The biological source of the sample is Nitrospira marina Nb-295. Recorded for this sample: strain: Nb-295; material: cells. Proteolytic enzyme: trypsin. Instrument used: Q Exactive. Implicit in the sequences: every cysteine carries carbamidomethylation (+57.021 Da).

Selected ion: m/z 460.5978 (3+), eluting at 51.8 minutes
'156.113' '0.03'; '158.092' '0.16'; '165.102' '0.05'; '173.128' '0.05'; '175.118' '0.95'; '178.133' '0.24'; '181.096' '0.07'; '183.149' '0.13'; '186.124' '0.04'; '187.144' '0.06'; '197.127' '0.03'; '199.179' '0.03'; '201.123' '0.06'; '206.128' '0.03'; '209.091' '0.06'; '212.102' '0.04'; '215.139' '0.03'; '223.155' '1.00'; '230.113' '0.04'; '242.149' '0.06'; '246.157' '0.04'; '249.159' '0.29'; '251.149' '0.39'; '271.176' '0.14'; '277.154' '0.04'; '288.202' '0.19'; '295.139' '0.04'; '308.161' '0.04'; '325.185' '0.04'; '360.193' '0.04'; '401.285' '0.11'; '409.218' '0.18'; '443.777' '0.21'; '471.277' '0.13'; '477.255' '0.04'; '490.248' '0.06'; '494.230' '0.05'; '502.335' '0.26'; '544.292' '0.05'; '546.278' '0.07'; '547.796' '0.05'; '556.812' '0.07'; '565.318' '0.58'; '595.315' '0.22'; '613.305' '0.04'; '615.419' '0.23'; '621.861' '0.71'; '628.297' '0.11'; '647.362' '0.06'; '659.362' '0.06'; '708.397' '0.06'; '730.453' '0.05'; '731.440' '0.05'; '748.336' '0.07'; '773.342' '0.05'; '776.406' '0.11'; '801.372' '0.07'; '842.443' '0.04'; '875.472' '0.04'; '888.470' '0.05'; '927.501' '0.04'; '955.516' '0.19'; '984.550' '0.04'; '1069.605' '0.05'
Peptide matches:
1. HIQDRDLTLLR, 99%
Mods: none | Precursor mass error: +2.5 ppm | Cleavages seen: 9 of 10 | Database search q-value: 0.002 | From protein: Pyridoxine 5'-phosphate synthase (pdxJ, A0ABM8QUY0) | Order taken from the database: Q3-D4
Identified fragments:
'156.113' '0.03' [?]; '158.092' '0.16' [y1-NH3]; '165.102' '0.05' [?]; '173.128' '0.05' [?]; '175.118' '0.95' [y1]; '178.133' '0.24' [?]; '181.096' '0.07' [?]; '183.149' '0.13' [?]; '186.124' '0.04' [?]; '187.144' '0.06' [int. LT-CO]; '197.127' '0.03' [int. LT-H2O]; '199.179' '0.03' [?]; '201.123' '0.06' [?]; '206.128' '0.03' [?]; '209.091' '0.06' [?]; '212.102' '0.04' [?]; '215.139' '0.03' [int. LT]; '223.155' '1.00' [a2]; '230.113' '0.04' [?]; '242.149' '0.06' [int. IQ]; '246.157' '0.04' [?]; '249.159' '0.29' [?]; '251.149' '0.39' [b2]; '271.176' '0.14' [y2-NH3]; '277.154' '0.04' [?]; '288.202' '0.19' [y2]; '295.139' '0.04' [?]; '308.161' '0.04' [?]; '325.185' '0.04' [?]; '360.193' '0.04' [?]; '401.285' '0.11' [y3]; '409.218' '0.18' [?]; '443.777' '0.21' [y7 2+]; '471.277' '0.13' [?]; '477.255' '0.04' [?]; '490.248' '0.06' [b8 2+]; '494.230' '0.05' [b4]; '502.335' '0.26' [y4]; '544.292' '0.05' [?]; '546.278' '0.07' [?]; '547.796' '0.05' [?]; '556.812' '0.07' [y9-NH3 2+]; '565.318' '0.58' [y9 2+]; '595.315' '0.22' [?]; '613.305' '0.04' [?]; '615.419' '0.23' [y5]; '621.861' '0.71' [y10 2+]; '628.297' '0.11' [?]; '647.362' '0.06' [?]; '659.362' '0.06' [?]; '708.397' '0.06' [?]; '730.453' '0.05' [y6]; '731.440' '0.05' [?]; '748.336' '0.07' [b6-NH3]; '773.342' '0.05' [?]; '776.406' '0.11' [?]; '801.372' '0.07' [?]; '842.443' '0.04' [?]; '875.472' '0.04' [?]; '888.470' '0.05' [?]; '927.501' '0.04' [?]; '955.516' '0.19' [?]; '984.550' '0.04' [y8-NH3]; '1069.605' '0.05' [?]